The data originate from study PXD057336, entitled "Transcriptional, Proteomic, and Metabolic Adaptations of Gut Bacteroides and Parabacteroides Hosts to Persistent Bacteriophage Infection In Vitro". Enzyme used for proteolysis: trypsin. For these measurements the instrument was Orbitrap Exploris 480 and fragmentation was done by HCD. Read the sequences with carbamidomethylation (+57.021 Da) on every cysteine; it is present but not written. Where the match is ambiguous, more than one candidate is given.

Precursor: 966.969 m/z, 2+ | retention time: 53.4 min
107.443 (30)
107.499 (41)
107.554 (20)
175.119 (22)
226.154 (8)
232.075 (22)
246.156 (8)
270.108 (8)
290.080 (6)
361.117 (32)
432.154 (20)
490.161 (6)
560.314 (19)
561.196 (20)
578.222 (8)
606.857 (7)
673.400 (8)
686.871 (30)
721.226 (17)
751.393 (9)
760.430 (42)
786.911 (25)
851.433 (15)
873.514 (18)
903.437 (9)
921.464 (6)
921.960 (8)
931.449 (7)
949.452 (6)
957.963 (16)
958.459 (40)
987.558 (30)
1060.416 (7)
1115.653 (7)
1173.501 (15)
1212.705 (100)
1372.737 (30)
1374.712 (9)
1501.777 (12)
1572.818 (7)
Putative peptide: ACEAECPKNISISNIAR 0.99
Formula: C78H133N25O28S2
Theoretical neutral mass: 1931.9193 Da
Share of listed intensity explained: 81%
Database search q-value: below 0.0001
Neutral mass: 1931.923 Da
Residues whose order the peaks leave open: S13-I15
Labelled peaks:
m/z 1212.705: y11
m/z 760.430: y7
m/z 958.459: precursor-NH3++
m/z 361.117: b3
m/z 1372.737: y12
m/z 686.871: y12++
m/z 987.558: y9
m/z 786.911: y14++
m/z 232.075: b2
m/z 175.119: y1
m/z 561.196: b5
m/z 432.154: b4
m/z 560.314: y5
m/z 873.514: y8
m/z 721.226: b6
m/z 957.963: precursor-H2O++
m/z 851.433: y15++
m/z 1173.501: b10
m/z 1501.777: y13
m/z 751.393: y13++
m/z 226.154: int PK
m/z 673.400: y6
m/z 246.156: y2
m/z 606.857: y11++
m/z 931.449: y16++
m/z 1115.653: y10
m/z 1060.416: b9
m/z 1572.818: y14
m/z 290.080: int CE
m/z 490.161: int CEAE